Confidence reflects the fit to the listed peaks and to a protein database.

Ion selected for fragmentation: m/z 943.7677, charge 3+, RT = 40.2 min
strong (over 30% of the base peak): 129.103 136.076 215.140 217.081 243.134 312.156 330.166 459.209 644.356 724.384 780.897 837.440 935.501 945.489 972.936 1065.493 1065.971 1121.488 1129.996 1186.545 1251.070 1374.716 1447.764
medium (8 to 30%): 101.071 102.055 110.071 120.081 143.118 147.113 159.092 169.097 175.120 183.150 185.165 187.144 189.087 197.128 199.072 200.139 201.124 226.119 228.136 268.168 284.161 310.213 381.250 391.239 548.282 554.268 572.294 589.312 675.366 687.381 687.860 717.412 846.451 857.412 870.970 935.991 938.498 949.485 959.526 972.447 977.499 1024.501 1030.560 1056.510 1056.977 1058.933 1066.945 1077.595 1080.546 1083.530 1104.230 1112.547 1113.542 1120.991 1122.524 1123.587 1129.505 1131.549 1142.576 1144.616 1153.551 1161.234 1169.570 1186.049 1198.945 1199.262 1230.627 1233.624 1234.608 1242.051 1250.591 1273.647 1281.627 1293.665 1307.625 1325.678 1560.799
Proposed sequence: DTIELQWDMESAEKEGYEHFMLK
Confidence in the match: almost certain, 99%
Modified residues: none; Monoisotopic mass: 2828.2673 Da; Explained intensity: 33%; Bonds covered: 11 of 22; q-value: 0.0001; Protein match: Glutamine--fructose-6-phosphate aminotransferase [isomerizing] (glmS, Q6LWM9); Residues: 241-263; Protein's organism: Methanococcus maripaludis; Residues whose order the peaks leave open: D1-T2, Q6-W7, D8-E13, G16-E18, H19-F20, M21-L22
Labelled peaks: 147.113 = y1 +K; 391.239 = y3 +ML; 675.366 = y5 +HF; 1024.501 = y8 +GYE; 1153.551 = y9 +E; 1281.627 = y10 +K; 972.447 = y16 2+; 1129.505 = y18 2+ +QW; 1186.049 = y19 2+ +L; 217.081 = b2 +DT; 330.166 = b3 +I; 459.209 = b4 +E; 572.294 = b5 +L; 129.103 = y1-H2O; 1120.991 = y18-NH3 2+; 1242.051 = y20-NH3 2+; 199.072 = b2-H2O; 312.156 = b3-H2O; 189.087 = a2; 101.071 = Q immonium; 102.055 = E immonium; 110.071 = H immonium; 120.081 = F immonium; 136.076 = Y immonium; 159.092 = W immonium; 1121.488 = y18-NH3 2+ 13C; 1186.545 = y19 2+ 13C

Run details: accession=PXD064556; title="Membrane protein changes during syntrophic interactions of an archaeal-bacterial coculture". Species in the dataset: Nitratidesulfovibrio vulgaris str. Hildenborough and Methanococcus maripaludis S2. Sample conditions: treatment: monoculture; material: whole cells; medium: CCMA medium, anaerobic, 37 °C; time: stationary phase. Protein digestion was performed with trypsin. For these measurements the instrument was Orbitrap Exploris 480 and fragmentation was done by HCD.